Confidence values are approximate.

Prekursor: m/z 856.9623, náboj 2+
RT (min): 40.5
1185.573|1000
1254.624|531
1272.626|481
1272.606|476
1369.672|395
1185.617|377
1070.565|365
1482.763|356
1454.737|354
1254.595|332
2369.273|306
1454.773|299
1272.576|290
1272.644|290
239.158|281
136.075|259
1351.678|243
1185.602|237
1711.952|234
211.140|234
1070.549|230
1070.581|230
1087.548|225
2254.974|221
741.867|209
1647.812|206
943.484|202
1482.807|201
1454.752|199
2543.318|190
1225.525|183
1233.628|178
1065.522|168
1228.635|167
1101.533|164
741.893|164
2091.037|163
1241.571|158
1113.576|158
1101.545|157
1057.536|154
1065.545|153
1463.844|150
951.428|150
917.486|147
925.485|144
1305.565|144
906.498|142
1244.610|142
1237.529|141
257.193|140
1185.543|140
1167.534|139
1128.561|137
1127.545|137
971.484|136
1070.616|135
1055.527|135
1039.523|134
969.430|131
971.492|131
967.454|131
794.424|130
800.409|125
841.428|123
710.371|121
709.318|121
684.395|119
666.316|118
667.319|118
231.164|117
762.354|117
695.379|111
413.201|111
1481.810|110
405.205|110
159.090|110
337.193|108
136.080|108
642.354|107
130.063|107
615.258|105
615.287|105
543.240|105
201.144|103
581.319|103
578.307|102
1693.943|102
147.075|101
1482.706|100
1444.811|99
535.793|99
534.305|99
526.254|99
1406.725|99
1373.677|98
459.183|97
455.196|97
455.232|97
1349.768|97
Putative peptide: GPNWVRNFVDSPIIV [99%]
Mods: none | Monoisotopic mass: 1711.9046 Da | Precursor mass error: +3.2 ppm | Explained intensity: 26% | Bond coverage: 9 of 14 | Source protein: Lysosomal acid glucosylceramidase (GBA1, P04062) | Protein positions: 429-443 | Organism: Homo sapiens
Marked peaks: y2 (231.164), y12 (1444.811), b4 (455.196), b6 (710.371), b8 (971.484), b9 (1070.549), b9++ (535.793), b10 (1185.573), b11 (1272.606), b12 (1369.672), b13 (1482.763), b13++ (741.867), b10-H2O (1167.534), b11-H2O (1254.595), b12-H2O (1351.678), a8 (943.484), a11 (1244.610), a13 (1454.752), internal DSPI (413.201), Imm-W (159.090)

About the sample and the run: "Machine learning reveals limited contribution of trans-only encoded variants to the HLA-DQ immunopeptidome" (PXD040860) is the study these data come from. The sample derives from Homo sapiens. The sample: run type: fraction series; strain: IHW09013; material: HLA-homozygous B lymphoblastoid cells; medium: RPMI with 15% fetal bovine serum and sodium pyruvate; extract: HLA-DQ-bound peptides (SPVL3 antibody affinity eluate); fraction: RP-HPLC fraction 27. Note that the peptides were measured with no protease digestion. Instrument = TripleTOF 5600.